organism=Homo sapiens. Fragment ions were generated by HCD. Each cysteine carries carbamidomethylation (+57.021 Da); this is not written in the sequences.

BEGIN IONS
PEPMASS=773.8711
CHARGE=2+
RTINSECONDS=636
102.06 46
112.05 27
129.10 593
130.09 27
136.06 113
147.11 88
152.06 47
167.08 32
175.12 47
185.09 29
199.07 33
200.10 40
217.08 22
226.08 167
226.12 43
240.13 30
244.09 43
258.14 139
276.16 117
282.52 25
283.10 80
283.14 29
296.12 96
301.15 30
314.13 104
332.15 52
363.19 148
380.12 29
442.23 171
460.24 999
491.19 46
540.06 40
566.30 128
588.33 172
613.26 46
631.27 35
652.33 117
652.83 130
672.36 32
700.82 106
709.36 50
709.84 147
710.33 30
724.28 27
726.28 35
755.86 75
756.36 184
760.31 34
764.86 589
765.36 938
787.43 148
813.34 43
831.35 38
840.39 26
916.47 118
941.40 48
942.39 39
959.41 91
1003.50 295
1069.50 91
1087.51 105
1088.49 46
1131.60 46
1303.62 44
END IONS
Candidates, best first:
  ENGDKSEAQKPSEK: 99%
Molecular formula: C62H103N19O27
Calculated mass: 1545.7271 Da
Precursor mass error: +0.4 ppm
Share of listed intensity explained: 85%
Cleavages seen: 12 of 13
Order not shown by the fragments: G3-D4
Fragment annotation: a(1) at 102.06, y(1)-H2O at 129.10, y(1)-NH3 at 130.09, y(1) at 147.11, int PS-H2O at 167.08, int PS at 185.09, int SE-H2O at 199.07, int AQ at 200.10, int SE at 217.08, b(2)-H2O at 226.08, b(2) at 244.09, y(2)-H2O at 258.14, y(2) at 276.16, b(3)-H2O at 283.10, int PSE-H2O at 296.12, int GDK at 301.15, int PSE at 314.13, y(3) at 363.19, y(4)-H2O at 442.23, y(4) at 460.24, y(10)++ at 566.30, y(5) at 588.33, b(6)-H2O at 613.26, b(6) at 631.27, y(12)++ at 652.33, y(12)++ M+1 at 652.83, b(13)++ at 700.82, y(13)++ at 709.36, b(7) at 760.31, parent-H2O++ at 764.86, parent-NH3++ at 765.36, y(7) at 787.43, b(8)-H2O at 813.34, b(8) at 831.35, y(8) at 916.47, b(9)-H2O at 941.40, b(9)-NH3 at 942.39, b(9) at 959.41, y(9) at 1003.50, b(10)-H2O at 1069.50, b(10) at 1087.51, y(10) at 1131.60